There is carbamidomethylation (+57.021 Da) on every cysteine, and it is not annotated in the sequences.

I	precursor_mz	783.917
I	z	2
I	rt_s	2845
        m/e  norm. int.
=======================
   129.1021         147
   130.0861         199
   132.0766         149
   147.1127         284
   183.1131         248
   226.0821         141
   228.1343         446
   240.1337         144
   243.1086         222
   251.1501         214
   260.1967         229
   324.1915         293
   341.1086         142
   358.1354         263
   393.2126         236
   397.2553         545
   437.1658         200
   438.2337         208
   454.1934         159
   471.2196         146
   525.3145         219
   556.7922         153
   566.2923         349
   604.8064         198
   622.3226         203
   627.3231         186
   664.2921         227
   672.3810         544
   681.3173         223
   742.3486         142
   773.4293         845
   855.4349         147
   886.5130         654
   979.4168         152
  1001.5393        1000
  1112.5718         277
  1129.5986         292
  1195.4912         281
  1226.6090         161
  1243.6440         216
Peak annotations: [(147.1127, "y1"), (260.1967, "y2"), (397.2553, "y3"), (525.3145, "y4"), (672.3810, "y5"), (773.4293, "y6"), (886.5130, "y7"), (1001.5393, "y8"), (1129.5986, "y9"), (1243.6440, "y10"), (622.3226, "y10++"), (324.1915, "b3"), (438.2337, "b4"), (566.2923, "b5"), (681.3173, "b6"), (129.1021, "y1-H2O"), (130.0861, "y1-NH3"), (1112.5718, "y9-NH3"), (556.7922, "y9-NH3++"), (1226.6090, "y10-NH3"), (664.2921, "b6-NH3"), (183.1131, "a2"), (228.1343, "internal-LN"), (243.1086, "internal-NQ"), (251.1501, "internal-HI"), (358.1354, "internal-NQD"), (471.2196, "internal-LNQD")]
What it could be:
  (pyro)-QVLNQDLTFQHIK	secure
Formula: C71H111N19O21 | Theoretical neutral mass: 1565.8202 Da | Intensity explained: 79% | Bond coverage: 10 of 12 | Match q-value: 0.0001 | Order taken from the database: Q1-L3

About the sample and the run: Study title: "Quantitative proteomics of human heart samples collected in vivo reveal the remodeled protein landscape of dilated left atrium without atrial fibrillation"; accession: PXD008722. Sample organism: Homo sapiens. Sample conditions: material: right atrium biopsy; clinical group: mitral valve regurgitation; fraction: 8. Protein digestion was performed with trypsin. MS instrument: Q Exactive | fragmentation: HCD.